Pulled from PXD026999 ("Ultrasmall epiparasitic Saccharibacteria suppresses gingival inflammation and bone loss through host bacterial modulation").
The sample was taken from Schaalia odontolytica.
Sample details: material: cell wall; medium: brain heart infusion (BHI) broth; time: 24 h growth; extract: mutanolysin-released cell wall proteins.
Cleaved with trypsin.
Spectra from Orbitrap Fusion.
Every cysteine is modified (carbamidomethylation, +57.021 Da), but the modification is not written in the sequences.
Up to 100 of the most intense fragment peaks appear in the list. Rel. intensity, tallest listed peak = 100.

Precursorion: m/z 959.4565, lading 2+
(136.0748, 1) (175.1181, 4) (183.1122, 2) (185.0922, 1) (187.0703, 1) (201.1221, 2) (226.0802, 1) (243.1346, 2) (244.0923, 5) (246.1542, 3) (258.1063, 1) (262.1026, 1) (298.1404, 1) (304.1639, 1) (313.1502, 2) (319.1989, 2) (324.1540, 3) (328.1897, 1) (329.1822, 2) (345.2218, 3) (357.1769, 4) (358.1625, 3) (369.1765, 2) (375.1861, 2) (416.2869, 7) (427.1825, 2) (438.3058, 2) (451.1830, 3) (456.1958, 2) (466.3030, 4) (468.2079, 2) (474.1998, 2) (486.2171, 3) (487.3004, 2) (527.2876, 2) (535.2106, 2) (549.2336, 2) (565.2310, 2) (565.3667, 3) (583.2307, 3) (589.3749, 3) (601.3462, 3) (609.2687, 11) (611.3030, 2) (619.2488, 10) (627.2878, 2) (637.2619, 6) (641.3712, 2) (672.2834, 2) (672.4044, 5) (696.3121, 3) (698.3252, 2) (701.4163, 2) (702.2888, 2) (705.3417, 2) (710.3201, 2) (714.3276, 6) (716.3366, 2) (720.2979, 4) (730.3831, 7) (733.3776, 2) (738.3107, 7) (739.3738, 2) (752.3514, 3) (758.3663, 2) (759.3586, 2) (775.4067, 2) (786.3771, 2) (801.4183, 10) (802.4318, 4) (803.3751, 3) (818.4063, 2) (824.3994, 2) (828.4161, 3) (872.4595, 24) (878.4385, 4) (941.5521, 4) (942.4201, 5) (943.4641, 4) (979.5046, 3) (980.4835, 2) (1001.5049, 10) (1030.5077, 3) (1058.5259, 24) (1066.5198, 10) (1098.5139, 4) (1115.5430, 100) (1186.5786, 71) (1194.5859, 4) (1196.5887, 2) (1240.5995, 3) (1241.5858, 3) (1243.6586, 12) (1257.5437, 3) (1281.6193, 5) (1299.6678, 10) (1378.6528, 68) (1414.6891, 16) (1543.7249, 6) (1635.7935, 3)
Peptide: SSSIEDLAGGEAAENAAVAR, 90%
PTMs: none
Molecular formula: C77H128N24O33
Theoretical neutral mass: 1916.9076 Da
Precursor mass error: -4.8 ppm
Explained intensity: 55%
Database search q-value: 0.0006
Specificity: one end was not made by the enzyme
Order not shown by the fragments: none
Annotated peaks:
| m/z | ion |
|---|---|
| 175.1181 | y1 |
| 246.1542 | y2 |
| 345.2218 | y3 |
| 487.3004 | y5 |
| 601.3462 | y6 |
| 730.3831 | y7 |
| 801.4183 | y8 |
| 872.4595 | y9 |
| 1001.5049 | y10 |
| 1058.5259 | y11 |
| 1115.5430 | y12 |
| 1186.5786 | y13 |
| 1299.6678 | y14 |
| 1414.6891 | y15 |
| 1543.7249 | y16 |
| 262.1026 | b3 |
| 375.1861 | b4 |
| 619.2488 | b6 |
| 803.3751 | b8 |
| 1098.5139 | y12-NH3 |
| 244.0923 | b3-H2O |
| 357.1769 | b4-H2O |
| 486.2171 | b5-H2O |
| 714.3276 | b7-H2O |
| 183.1122 | int(SI-H2O) |
| 187.0703 | int(GE) |
| 201.1221 | int(SI) |
| 243.1346 | int(IE) |
| 258.1063 | int(GEA) |
| 358.1625 | int(IED) |